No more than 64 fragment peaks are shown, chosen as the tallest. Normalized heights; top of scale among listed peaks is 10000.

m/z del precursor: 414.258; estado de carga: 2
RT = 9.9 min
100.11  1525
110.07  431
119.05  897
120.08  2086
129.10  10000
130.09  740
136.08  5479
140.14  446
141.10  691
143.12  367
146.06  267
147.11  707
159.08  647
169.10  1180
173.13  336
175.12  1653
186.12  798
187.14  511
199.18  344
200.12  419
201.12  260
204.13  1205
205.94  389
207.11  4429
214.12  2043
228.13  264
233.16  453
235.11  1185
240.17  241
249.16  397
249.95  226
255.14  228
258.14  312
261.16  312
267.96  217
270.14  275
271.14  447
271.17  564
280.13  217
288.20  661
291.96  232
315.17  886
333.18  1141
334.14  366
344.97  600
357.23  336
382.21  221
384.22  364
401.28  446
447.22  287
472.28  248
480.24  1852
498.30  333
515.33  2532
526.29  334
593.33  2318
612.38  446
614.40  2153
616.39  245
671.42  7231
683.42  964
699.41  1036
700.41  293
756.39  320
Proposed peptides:
- [Carbamidomethyl]-VGVNIIR	85%
Modified residues: carbamidomethylation on the N-terminus
Bond coverage: 6 of 6
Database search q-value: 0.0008
Protein match: RING finger protein 17 (snd1, Q54WH0)
Species: Dictyostelium discoideum
Measured neutral mass: 826.501 Da
Residues whose order the peaks leave open: none
Explained peaks: a1 at 129.10, y6 at 671.42, y4 at 515.33, y5 at 614.40, b2 at 214.12, y1 at 175.12, a2 at 186.12, y2 at 288.20, y2-NH3 at 271.17, y3 at 401.28, internal-GVNI at 384.22, y4-NH3 at 498.30, internal-NI at 228.13

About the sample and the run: Organisms in this study: Dictyostelium discoideum and Salmonella enterica subsp. enterica serovar Typhimurium str. 14028S. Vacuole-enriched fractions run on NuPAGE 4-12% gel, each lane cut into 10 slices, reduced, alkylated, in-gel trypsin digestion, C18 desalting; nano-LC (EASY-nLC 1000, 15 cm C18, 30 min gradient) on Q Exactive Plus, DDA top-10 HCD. Experimental condition: fraction: gel slice 3. Proteolysis was carried out with trypsin. Fragmentation technique: HCD.